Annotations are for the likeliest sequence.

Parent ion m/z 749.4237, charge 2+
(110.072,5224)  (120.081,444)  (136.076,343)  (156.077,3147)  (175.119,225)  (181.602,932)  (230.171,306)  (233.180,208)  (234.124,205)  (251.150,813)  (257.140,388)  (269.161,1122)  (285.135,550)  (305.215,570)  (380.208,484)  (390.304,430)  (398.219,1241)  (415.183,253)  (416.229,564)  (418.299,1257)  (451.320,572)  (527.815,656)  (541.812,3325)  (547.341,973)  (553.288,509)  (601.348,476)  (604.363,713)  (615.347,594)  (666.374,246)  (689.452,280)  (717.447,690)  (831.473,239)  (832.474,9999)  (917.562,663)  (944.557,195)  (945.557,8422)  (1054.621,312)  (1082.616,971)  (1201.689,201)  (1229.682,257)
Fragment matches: 110.072 imm H, 120.081 imm F, 156.077 y1, 251.150 y2-H2O, 257.140 HF-CO internal, 269.161 y2, 285.135 HF internal, 305.215 tag ion, 390.304 a1, 398.219 y3-H2O, 415.183 EGLD internal, 416.229 y3, 418.299 b1, 541.812 b7++, 547.341 b2, 553.288 y4, 604.363 b3, 615.347 b8++, 666.374 y5, 689.452 a4, 717.447 b4, 832.474 b5, 917.562 a6, 945.557 b6, 1054.621 a7, 1082.616 b7, 1201.689 a8, 1229.682 b8
Best candidate: [TMTpro]-IEGLDIHFIH (almost certain)
PTMs: a TMTpro tag on the N-terminus; Chemical formula: C64[13C]7H109N15[15N]2O18; Calculated mass: 1496.8312 Da; Share of listed intensity explained: 90%; Bond coverage: 9 of 9; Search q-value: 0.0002; Protein: Epoxide hydrolase 1 (Ephx1, Q9D379); Protein positions: 120-129; Species: Mus musculus; Termini: one end was not made by the enzyme; Order not shown by the fragments: none

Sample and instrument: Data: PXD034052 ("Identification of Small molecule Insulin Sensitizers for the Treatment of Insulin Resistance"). The sample material stems from Mus musculus. The sample: multiplex: pooled TMTpro-16plex channels of mixed experimental conditions. Enzyme used for proteolysis: trypsin. These are HCD spectra acquired on Orbitrap Eclipse.